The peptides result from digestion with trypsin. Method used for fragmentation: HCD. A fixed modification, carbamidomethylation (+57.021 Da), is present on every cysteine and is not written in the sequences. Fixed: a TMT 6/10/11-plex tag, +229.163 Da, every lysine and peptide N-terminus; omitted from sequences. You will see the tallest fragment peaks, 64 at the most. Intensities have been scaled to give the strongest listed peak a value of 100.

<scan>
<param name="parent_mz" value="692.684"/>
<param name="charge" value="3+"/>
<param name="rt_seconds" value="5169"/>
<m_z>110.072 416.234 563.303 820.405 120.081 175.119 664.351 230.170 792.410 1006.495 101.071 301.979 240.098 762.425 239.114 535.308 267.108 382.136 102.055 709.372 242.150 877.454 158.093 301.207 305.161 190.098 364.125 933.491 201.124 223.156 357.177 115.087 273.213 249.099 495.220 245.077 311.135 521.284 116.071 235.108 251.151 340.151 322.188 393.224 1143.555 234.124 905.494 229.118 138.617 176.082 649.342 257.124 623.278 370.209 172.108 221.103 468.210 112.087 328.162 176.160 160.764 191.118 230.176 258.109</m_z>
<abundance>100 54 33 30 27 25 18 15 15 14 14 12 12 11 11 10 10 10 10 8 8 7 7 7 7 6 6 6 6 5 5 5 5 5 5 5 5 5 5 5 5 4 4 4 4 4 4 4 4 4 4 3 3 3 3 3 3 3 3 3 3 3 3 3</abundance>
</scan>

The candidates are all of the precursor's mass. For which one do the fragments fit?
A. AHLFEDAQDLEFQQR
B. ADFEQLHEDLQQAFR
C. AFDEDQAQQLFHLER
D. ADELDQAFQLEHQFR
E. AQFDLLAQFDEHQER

The answer is B.

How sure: 99%
Annotated peaks:
* 175.119 = y1
* 322.188 = y2
* 393.224 = y3
* 521.284 = y4
* 649.342 = y5
* 762.425 = y6
* 877.454 = y7
* 1006.495 = y8
* 1143.555 = y9
* 301.207 = b1
* 416.234 = b2
* 563.303 = b3
* 820.405 = b5
* 933.491 = b6
* 158.093 = y1-NH3
* 305.161 = y2-NH3
* 273.213 = a1
* 535.308 = a3
* 792.410 = a5
* 905.494 = a6
* 201.124 = int DL-CO
* 223.156 = int LH-CO
* 229.118 = int DL
* 239.114 = int HE-CO
* 240.098 = int EQ-H2O
* 242.150 = int QL
* 245.077 = int ED
* 249.099 = int HE-H2O
* 251.151 = int LH
* 257.124 = int QQ
* 258.109 = int EQ
* 267.108 = int HE
* 328.162 = int QQA
* 357.177 = int DLQ
* 364.125 = int HED-H2O
* 370.209 = int LQQ
* 382.136 = int HED
* 495.220 = int LHED
* 101.071 = Imm-Q
* 102.055 = Imm-E
* 110.072 = Imm-H
* 112.087 = Imm-R-NH3
* 120.081 = Imm-F
* 230.170 = cleaved tag